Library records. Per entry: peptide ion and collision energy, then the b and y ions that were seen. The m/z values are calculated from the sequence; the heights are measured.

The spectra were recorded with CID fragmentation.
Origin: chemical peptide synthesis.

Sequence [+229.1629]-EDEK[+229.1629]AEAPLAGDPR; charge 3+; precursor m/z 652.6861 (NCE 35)
m/z = 842.9434 RelativeIntensity = 100 assignment = b12++ | m/z = 272.1717 RelativeIntensity = 18 assignment = y2+ | m/z = 616.3322 RelativeIntensity = 3 assignment = b7++ | m/z = 474.2397 RelativeIntensity = 2 assignment = b2+ | m/z = 580.8136 RelativeIntensity = 2 assignment = b6++
m/z = 741.9093 RelativeIntensity = 2 assignment = y12++

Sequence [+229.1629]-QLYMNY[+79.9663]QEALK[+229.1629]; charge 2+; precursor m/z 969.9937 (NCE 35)
m/z = 634.3762 RelativeIntensity = 100 assignment = b3+ | m/z = 1305.6112 RelativeIntensity = 95 assignment = y8+ | m/z = 471.3128 RelativeIntensity = 83 assignment = b2+ | m/z = 376.2757 RelativeIntensity = 77 assignment = y1+ | m/z = 1468.6744 RelativeIntensity = 74 assignment = y9+
m/z = 358.2288 RelativeIntensity = 70 assignment = b1+ | m/z = 1563.7115 RelativeIntensity = 63 assignment = b10+ | m/z = 560.3969 RelativeIntensity = 62 assignment = y3+ | m/z = 1174.5707 RelativeIntensity = 58 assignment = y7+ | m/z = 765.4167 RelativeIntensity = 57 assignment = b4+
m/z = 1581.7585 RelativeIntensity = 53 assignment = y10+ | m/z = 1379.5905 RelativeIntensity = 49 assignment = b8+ | m/z = 1450.6276 RelativeIntensity = 48 assignment = b9+ | m/z = 489.3598 RelativeIntensity = 42 assignment = y2+ | m/z = 879.4596 RelativeIntensity = 40 assignment = b5+
m/z = 1060.5277 RelativeIntensity = 29 assignment = y6+ | m/z = 689.4395 RelativeIntensity = 24 assignment = y4+ | m/z = 817.4981 RelativeIntensity = 23 assignment = y5+ | m/z = 1122.4893 RelativeIntensity = 23 assignment = b6+ | m/z = 1250.5479 RelativeIntensity = 20 assignment = b7+
m/z = 791.3829 RelativeIntensity = 2 assignment = y10++ | m/z = 653.3092 RelativeIntensity = 1 assignment = y8++

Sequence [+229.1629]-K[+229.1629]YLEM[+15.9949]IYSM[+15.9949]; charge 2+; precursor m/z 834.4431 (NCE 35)
m/z = 708.4041 RelativeIntensity = 100 assignment = b7++ | m/z = 751.9201 RelativeIntensity = 100 assignment = b8++ | m/z = 626.8724 RelativeIntensity = 67 assignment = b6++ | m/z = 676.2681 RelativeIntensity = 50 assignment = y5+ | m/z = 570.3304 RelativeIntensity = 33 assignment = b5++
m/z = 496.8127 RelativeIntensity = 17 assignment = b4++ | m/z = 992.6181 RelativeIntensity = 17 assignment = b4+ | m/z = 1252.7375 RelativeIntensity = 17 assignment = b6+ | m/z = 416.1486 RelativeIntensity = 8 assignment = y3+ | m/z = 587.4281 RelativeIntensity = 8 assignment = b1+
m/z = 750.4915 RelativeIntensity = 8 assignment = b2+ | m/z = 863.5755 RelativeIntensity = 8 assignment = b3+ | m/z = 1415.8009 RelativeIntensity = 8 assignment = b7+

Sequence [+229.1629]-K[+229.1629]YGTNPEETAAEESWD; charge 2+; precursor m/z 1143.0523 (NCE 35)
m/z = 939.9779 RelativeIntensity = 100 assignment = b13++ | m/z = 983.4939 RelativeIntensity = 95 assignment = b14++ | m/z = 1076.5336 RelativeIntensity = 93 assignment = b15++ | m/z = 1022.6035 RelativeIntensity = 71 assignment = b5+ | m/z = 810.9353 RelativeIntensity = 70 assignment = b11++
m/z = 775.4167 RelativeIntensity = 58 assignment = b10++ | m/z = 875.4566 RelativeIntensity = 57 assignment = b12++ | m/z = 1377.5441 RelativeIntensity = 28 assignment = y12+ | m/z = 908.5605 RelativeIntensity = 23 assignment = b4+ | m/z = 1263.5012 RelativeIntensity = 21 assignment = y11+
m/z = 587.4281 RelativeIntensity = 19 assignment = b1+ | m/z = 750.4915 RelativeIntensity = 16 assignment = b2+ | m/z = 1248.6989 RelativeIntensity = 15 assignment = b7+ | m/z = 1549.8263 RelativeIntensity = 14 assignment = b10+ | m/z = 1037.4058 RelativeIntensity = 13 assignment = y9+
m/z = 1620.8634 RelativeIntensity = 13 assignment = b11+ | m/z = 1119.6562 RelativeIntensity = 12 assignment = b6+ | m/z = 1478.5918 RelativeIntensity = 12 assignment = y13+ | m/z = 807.5129 RelativeIntensity = 10 assignment = b3+ | m/z = 736.2784 RelativeIntensity = 6 assignment = y6+
m/z = 1698.6765 RelativeIntensity = 4 assignment = y15+ | m/z = 1749.9060 RelativeIntensity = 4 assignment = b12+ | m/z = 665.2413 RelativeIntensity = 3 assignment = y5+ | m/z = 1166.4484 RelativeIntensity = 2 assignment = y10+ | m/z = 1535.6133 RelativeIntensity = 1 assignment = y14+
m/z = 1878.9485 RelativeIntensity = 1 assignment = b13+

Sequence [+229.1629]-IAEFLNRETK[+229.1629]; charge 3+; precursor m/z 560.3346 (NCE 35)
m/z = 762.4671 RelativeIntensity = 100 assignment = y4+ | m/z = 568.8349 RelativeIntensity = 54 assignment = y7++ | m/z = 543.3340 RelativeIntensity = 36 assignment = b3+ | m/z = 477.3234 RelativeIntensity = 23 assignment = y2+ | m/z = 668.8748 RelativeIntensity = 23 assignment = y9++
m/z = 690.4024 RelativeIntensity = 21 assignment = b4+ | m/z = 606.3660 RelativeIntensity = 20 assignment = y3+ | m/z = 376.2757 RelativeIntensity = 12 assignment = y1+ | m/z = 803.4865 RelativeIntensity = 12 assignment = b5+ | m/z = 343.2543 RelativeIntensity = 9 assignment = b1+
m/z = 537.3189 RelativeIntensity = 9 assignment = b7++ | m/z = 414.2914 RelativeIntensity = 7 assignment = b2+ | m/z = 601.8402 RelativeIntensity = 7 assignment = b8++ | m/z = 633.3562 RelativeIntensity = 5 assignment = y8++ | m/z = 652.3640 RelativeIntensity = 4 assignment = b9++
m/z = 917.5294 RelativeIntensity = 4 assignment = b6+ | m/z = 381.7372 RelativeIntensity = 3 assignment = y4++ | m/z = 438.7587 RelativeIntensity = 3 assignment = y5++ | m/z = 495.3007 RelativeIntensity = 2 assignment = y6++

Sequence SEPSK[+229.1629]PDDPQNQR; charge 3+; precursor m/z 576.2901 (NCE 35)
m/z = 755.8942 RelativeIntensity = 100 assignment = y11++ | m/z = 485.2229 RelativeIntensity = 80 assignment = y8++ | m/z = 969.4385 RelativeIntensity = 68 assignment = y8+ | m/z = 757.3588 RelativeIntensity = 44 assignment = y6+ | m/z = 758.4246 RelativeIntensity = 36 assignment = b5+
m/z = 970.5043 RelativeIntensity = 36 assignment = b7+ | m/z = 379.7159 RelativeIntensity = 32 assignment = b5++ | m/z = 642.3318 RelativeIntensity = 28 assignment = y5+ | m/z = 543.2692 RelativeIntensity = 20 assignment = b8++ | m/z = 217.0819 RelativeIntensity = 16 assignment = b2+
m/z = 321.6695 RelativeIntensity = 16 assignment = y5++ | m/z = 545.2791 RelativeIntensity = 12 assignment = y4+ | m/z = 379.1830 RelativeIntensity = 8 assignment = y6++ | m/z = 663.8518 RelativeIntensity = 8 assignment = y9++ | m/z = 776.8757 RelativeIntensity = 8 assignment = b12++
m/z = 175.1190 RelativeIntensity = 4 assignment = y1+ | m/z = 436.6965 RelativeIntensity = 4 assignment = y7++ | m/z = 707.3678 RelativeIntensity = 4 assignment = y10++